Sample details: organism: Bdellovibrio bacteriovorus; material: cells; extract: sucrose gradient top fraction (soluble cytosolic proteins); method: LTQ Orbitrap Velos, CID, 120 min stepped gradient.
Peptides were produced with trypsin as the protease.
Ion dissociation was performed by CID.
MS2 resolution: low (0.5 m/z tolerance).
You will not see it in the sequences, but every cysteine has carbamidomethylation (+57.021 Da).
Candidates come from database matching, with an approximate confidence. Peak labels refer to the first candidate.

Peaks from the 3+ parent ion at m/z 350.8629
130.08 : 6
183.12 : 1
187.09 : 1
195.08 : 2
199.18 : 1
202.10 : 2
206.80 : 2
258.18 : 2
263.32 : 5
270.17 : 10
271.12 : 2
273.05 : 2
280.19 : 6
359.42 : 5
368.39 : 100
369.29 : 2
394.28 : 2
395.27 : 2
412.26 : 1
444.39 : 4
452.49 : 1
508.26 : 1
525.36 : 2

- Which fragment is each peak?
  525.36 [y4]; 263.32 [y4++]; 368.39 [y6++]; 130.08 [y1-NH3]

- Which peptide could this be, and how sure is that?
  EWPIIQHK [firm]

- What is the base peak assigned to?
  m/z: 368.39 | Ion: y6++ | Description: the last 6 residues (PIIQHK), charge 2+

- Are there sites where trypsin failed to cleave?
  No missed cleavages.

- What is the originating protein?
  Gamma-glutamylcyclotransferase (B9G79_12025, A0A1Z3N9T7, Bdellovibrio bacteriovorus), residues 97 to 104.

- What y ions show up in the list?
  y4 and y6.